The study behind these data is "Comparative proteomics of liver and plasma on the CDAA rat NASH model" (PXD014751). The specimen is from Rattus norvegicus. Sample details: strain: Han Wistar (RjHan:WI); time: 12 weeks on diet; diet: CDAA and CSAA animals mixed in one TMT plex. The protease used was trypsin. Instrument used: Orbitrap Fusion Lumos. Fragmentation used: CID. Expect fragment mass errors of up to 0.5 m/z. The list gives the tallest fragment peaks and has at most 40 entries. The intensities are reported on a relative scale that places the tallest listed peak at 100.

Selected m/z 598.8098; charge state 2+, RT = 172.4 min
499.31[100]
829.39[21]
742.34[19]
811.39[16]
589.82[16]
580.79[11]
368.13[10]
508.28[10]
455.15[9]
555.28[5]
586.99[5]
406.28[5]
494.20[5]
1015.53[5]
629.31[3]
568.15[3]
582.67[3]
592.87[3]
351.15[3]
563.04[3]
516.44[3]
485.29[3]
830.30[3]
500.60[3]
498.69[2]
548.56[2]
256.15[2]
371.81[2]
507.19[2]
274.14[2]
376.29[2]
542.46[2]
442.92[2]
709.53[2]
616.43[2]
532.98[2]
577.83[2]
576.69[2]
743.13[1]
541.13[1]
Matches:
  [TMT6plex]-AAEQISWY [99%]
Intensity explained: 35%
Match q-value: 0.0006
Source protein: Acyl-CoA synthetase short-chain family member 3, mitochondrial (Acss3, A0A0G2K047)
Taxon: Rattus norvegicus
Specificity: one end was not made by the enzyme
Order not shown by the fragments: A1-Q4
Fragment ions:
ion	m/z
y2+	368.13
y3+	455.15
y4+	568.15
precursor-H2O++	589.82
b4+	629.31
b5+	742.34
b6-H2O+	811.39
b6+	829.39
b6+ 13C	830.30
b7+	1015.53